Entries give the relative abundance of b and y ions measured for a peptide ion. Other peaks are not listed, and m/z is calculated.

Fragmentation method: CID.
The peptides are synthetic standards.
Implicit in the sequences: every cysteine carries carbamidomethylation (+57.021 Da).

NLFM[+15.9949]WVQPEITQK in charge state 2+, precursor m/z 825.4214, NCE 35
peak 1503.730 4 = b12, peak 1422.709 5 = y11
peak 1375.672 4 = b11, peak 1275.640 27 = y10
peak 1274.624 21 = b10, peak 1161.540 4 = b9
peak 1128.605 25 = y9, peak 1032.497 1 = b8
peak 942.525 27 = y8, peak 935.444 39 = b7
peak 843.457 34 = y7, peak 807.386 48 = b6
peak 768.400 4 = y12(2+), peak 715.398 100 = y6
peak 711.858 23 = y11(2+), peak 708.317 19 = b5
peak 638.324 4 = y10(2+), peak 618.346 2 = y5
peak 564.806 1 = y9(2+), peak 522.238 9 = b4
peak 489.303 6 = y4, peak 422.232 1 = y7(2+)
peak 376.219 22 = y3, peak 375.203 8 = b3
peak 358.203 2 = y6(2+), peak 275.171 1 = y2

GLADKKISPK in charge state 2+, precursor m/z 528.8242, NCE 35
peak 910.536 12 = b9, peak 886.536 16 = y8
peak 815.499 16 = y7, peak 813.483 30 = b8
peak 726.451 24 = b7, peak 700.472 29 = y6
peak 613.367 18 = b6, peak 572.377 25 = y5
peak 500.314 19 = y9(2+), peak 485.272 15 = b5
peak 455.771 12 = b9(2+), peak 444.282 100 = y4
peak 443.771 100 = y8(2+), peak 408.253 14 = y7(2+)
peak 363.729 2 = b7(2+), peak 357.177 12 = b4
peak 350.739 12 = y6(2+), peak 331.198 24 = y3
peak 307.187 1 = b6(2+), peak 244.166 21 = y2
peak 243.140 2 = b5(2+), peak 242.150 8 = b3
peak 171.113 12 = b2

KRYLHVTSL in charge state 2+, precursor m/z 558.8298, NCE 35
peak 988.557 3 = y8, peak 985.558 1 = b8
peak 898.526 3 = b7, peak 832.456 6 = y7
peak 797.478 73 = b6, peak 698.410 36 = b5
peak 669.393 2 = y6, peak 561.351 1 = b4
peak 494.782 6 = y8(2+), peak 493.283 88 = b8(2+)
peak 449.767 100 = b7(2+), peak 448.267 3 = b3
peak 419.250 9 = y4, peak 399.243 56 = b6(2+)
peak 349.708 7 = b5(2+), peak 320.182 14 = y3
peak 285.203 4 = b2, peak 219.134 9 = y2

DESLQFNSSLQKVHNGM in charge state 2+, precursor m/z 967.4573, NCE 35
peak 1689.838 1 = y15, peak 1613.792 8 = b14
peak 1602.806 1 = y14, peak 1489.722 7 = y13
peak 1476.733 60 = b13, peak 1377.664 6 = b12
peak 1361.663 47 = y12, peak 1249.570 10 = b11
peak 1214.595 43 = y11, peak 1121.511 6 = b10
peak 1100.552 33 = y10, peak 1013.520 25 = y9
peak 1008.427 6 = b9, peak 926.488 20 = y8
peak 921.395 12 = b8, peak 909.944 40 = y16(2+)
peak 892.932 29 = b16(2+), peak 864.421 100 = b15(2+)
peak 845.422 56 = y15(2+), peak 834.363 6 = b7
peak 813.404 18 = y7, peak 807.400 84 = b14(2+)
peak 801.906 10 = y14(2+), peak 745.364 14 = y13(2+)
peak 738.870 1 = b13(2+), peak 720.320 14 = b6
peak 689.336 2 = b12(2+), peak 685.345 43 = y6
peak 681.335 7 = y12(2+), peak 573.251 10 = b5
peak 557.250 18 = y5, peak 550.779 1 = y10(2+)
peak 507.263 1 = y9(2+), peak 458.182 47 = y4
peak 445.193 4 = b4, peak 332.109 7 = b3
peak 321.123 3 = y3

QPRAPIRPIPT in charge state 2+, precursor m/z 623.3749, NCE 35
peak 1126.684 1 = b10, peak 1029.632 1 = b9
peak 1020.631 3 = y9, peak 916.548 1 = b8
peak 864.530 20 = y8, peak 819.495 6 = b7
peak 793.493 15 = y7, peak 696.440 1 = y6
peak 663.394 4 = b6, peak 583.356 23 = y5
peak 563.846 27 = b10(2+), peak 559.346 14 = y10(2+)
peak 550.310 4 = b5, peak 515.319 21 = b9(2+)
peak 510.819 100 = y9(2+), peak 458.777 2 = b8(2+)
peak 453.257 2 = b4, peak 432.769 1 = y8(2+)
peak 427.255 3 = y4, peak 410.251 17 = b7(2+)
peak 397.250 1 = y7(2+), peak 382.220 2 = b3
peak 332.200 1 = b6(2+), peak 330.202 1 = y3
peak 292.182 1 = y5(2+), peak 226.119 1 = b2
peak 217.118 18 = y2

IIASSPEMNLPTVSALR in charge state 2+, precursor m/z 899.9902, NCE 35
peak 1685.889 1 = y16, peak 1624.861 6 = b16
peak 1572.805 4 = y15, peak 1511.777 1 = b15
peak 1501.768 6 = y14, peak 1440.740 4 = b14
peak 1414.736 14 = y13, peak 1353.708 10 = b13
peak 1327.704 100 = y12, peak 1254.640 7 = b12
peak 1230.651 2 = y11, peak 1153.592 3 = b11
peak 1101.609 11 = y10, peak 1056.539 26 = b10
peak 970.568 19 = y9, peak 943.455 9 = b9
peak 856.525 29 = y8, peak 843.448 19 = y16(2+)
peak 829.412 6 = b8, peak 786.906 36 = y15(2+)
peak 751.388 12 = y14(2+), peak 743.441 88 = y7
peak 707.872 15 = y13(2+), peak 698.372 10 = b7
peak 664.356 26 = y12(2+), peak 646.388 5 = y6
peak 569.329 4 = b6, peak 551.308 1 = y10(2+)
peak 545.341 4 = y5, peak 472.277 9 = b5
peak 446.272 24 = y4, peak 385.245 2 = b4
peak 359.240 7 = y3, peak 298.213 2 = b3
peak 288.203 2 = y2

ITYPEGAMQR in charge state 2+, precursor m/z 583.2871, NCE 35
peak 1052.483 3 = y9, peak 991.455 2 = b9
peak 951.435 26 = y8, peak 863.397 1 = b8
peak 788.372 100 = y7, peak 732.356 2 = b7
peak 691.319 3 = y6, peak 661.319 1 = b6
peak 604.298 2 = b5, peak 562.277 7 = y5
peak 526.745 3 = y9(2+), peak 505.255 2 = y4
peak 476.221 95 = y8(2+), peak 475.255 2 = b4
peak 434.218 3 = y3, peak 394.690 17 = y7(2+)
peak 378.202 3 = b3, peak 346.163 1 = y6(2+)
peak 303.178 1 = y2, peak 215.139 5 = b2
peak 175.119 1 = y1

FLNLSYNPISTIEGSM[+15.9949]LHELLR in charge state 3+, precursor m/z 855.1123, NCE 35
peak 1492.768 1 = b13, peak 1414.736 4 = y12
peak 1313.688 3 = y11, peak 1250.642 2 = b11
peak 1200.604 14 = y10, peak 1149.594 7 = b10
peak 1095.067 24 = y19(2+), peak 1082.025 4 = b19(2+)
peak 1071.562 24 = y9, peak 1062.562 13 = b9
peak 1014.540 3 = y8, peak 995.009 100 = y17(2+)
peak 913.477 96 = y16(2+), peak 807.930 24 = y14(2+)
peak 780.473 11 = y6, peak 751.388 30 = y13(2+)
peak 738.382 4 = b6, peak 707.872 25 = y12(2+)
peak 657.348 17 = y11(2+), peak 600.806 15 = y10(2+)
peak 575.319 26 = b5, peak 536.284 5 = y9(2+)
peak 530.330 12 = y4, peak 488.287 10 = b4
peak 401.287 13 = y3, peak 375.203 25 = b3
peak 288.203 4 = y2, peak 261.160 4 = b2

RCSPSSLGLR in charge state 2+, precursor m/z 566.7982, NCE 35
peak 976.488 100 = y9, peak 958.477 96 = b9
peak 845.393 87 = b8, peak 816.457 80 = y8
peak 788.372 60 = b7, peak 729.425 65 = y7
peak 675.288 29 = b6, peak 632.373 6 = y6
peak 588.256 13 = b5, peak 545.341 13 = y5
peak 501.224 30 = b4, peak 488.748 2 = y9(2+)
peak 479.742 4 = b9(2+), peak 458.309 10 = y4
peak 423.200 10 = b8(2+), peak 408.732 2 = y8(2+)
peak 404.171 17 = b3, peak 394.690 3 = b7(2+)
peak 365.216 3 = y7(2+), peak 345.224 11 = y3
peak 338.148 1 = b6(2+), peak 317.139 9 = b2
peak 316.690 1 = y6(2+), peak 288.203 2 = y2
peak 273.174 4 = y5(2+), peak 175.119 33 = y1

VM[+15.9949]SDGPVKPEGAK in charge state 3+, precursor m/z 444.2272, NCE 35
peak 1084.563 1 = y11, peak 1056.503 1 = b10
peak 997.531 1 = y10, peak 882.504 1 = y9
peak 830.408 1 = b8, peak 825.483 1 = y8
peak 728.430 1 = y7, peak 702.313 2 = b7
peak 629.362 3 = y6, peak 616.303 33 = y12(2+)
peak 603.244 1 = b6, peak 592.784 2 = b12(2+)
peak 557.266 2 = b11(2+), peak 542.785 100 = y11(2+)
peak 528.755 2 = b10(2+), peak 506.192 1 = b5
peak 501.267 11 = y5, peak 499.269 4 = y10(2+)
peak 464.234 1 = b9(2+), peak 449.170 2 = b4
peak 441.756 1 = y9(2+), peak 415.707 1 = b8(2+)
peak 413.245 2 = y8(2+), peak 404.214 1 = y4
peak 364.719 1 = y7(2+), peak 334.143 1 = b3
peak 315.184 1 = y6(2+), peak 275.171 5 = y3
peak 251.137 1 = y5(2+), peak 247.111 5 = b2
peak 218.150 1 = y2, peak 147.113 2 = y1
peak 138.089 1 = y3(2+)